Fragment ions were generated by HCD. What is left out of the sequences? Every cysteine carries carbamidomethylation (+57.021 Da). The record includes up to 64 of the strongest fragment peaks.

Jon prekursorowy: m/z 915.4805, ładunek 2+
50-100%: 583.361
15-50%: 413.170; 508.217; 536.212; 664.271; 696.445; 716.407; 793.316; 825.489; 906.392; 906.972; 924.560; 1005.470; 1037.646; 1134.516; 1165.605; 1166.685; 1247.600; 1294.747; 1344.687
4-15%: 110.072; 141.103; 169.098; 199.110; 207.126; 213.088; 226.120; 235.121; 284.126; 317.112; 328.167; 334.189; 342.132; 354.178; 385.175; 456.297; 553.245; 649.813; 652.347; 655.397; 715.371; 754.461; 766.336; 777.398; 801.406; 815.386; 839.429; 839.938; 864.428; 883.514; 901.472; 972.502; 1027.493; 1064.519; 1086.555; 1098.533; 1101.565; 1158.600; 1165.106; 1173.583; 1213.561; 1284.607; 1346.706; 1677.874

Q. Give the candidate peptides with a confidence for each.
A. (pyro)-QATDHQELVEIPTRPL (99%)

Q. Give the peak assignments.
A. 583.361 = y5 | 696.445 = y6 | 825.489 = y7 | 924.560 = y8 | 1037.646 = y9 | 1166.685 = y10 | 1294.747 = y11 | 716.407 = y12^2 | 284.126 = b3 | 536.212 = b5 | 664.271 = b6 | 793.316 = b7 | 1005.470 = b9 | 1134.516 = b10 | 1247.600 = b11 | 801.406 = b14^2 | 508.217 = a5 | 906.972 = prec-NH3^2 | 199.110 = internal PT | 110.072 = imm(H)

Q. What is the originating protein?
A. Mitotic interactor and substrate of PLK1 (MISP, Q8IVT2), residues 315 to 330.

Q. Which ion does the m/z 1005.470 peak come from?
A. The annotation at m/z 1005.470 is b9, which stands for the first 9 residues (QATDHQELV), charge 1+.

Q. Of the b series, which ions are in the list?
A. b3, b5, b6, b7, b9, b10, b11 and b14.

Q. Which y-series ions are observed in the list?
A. y5, y6, y7, y8, y9, y10, y11 and y12.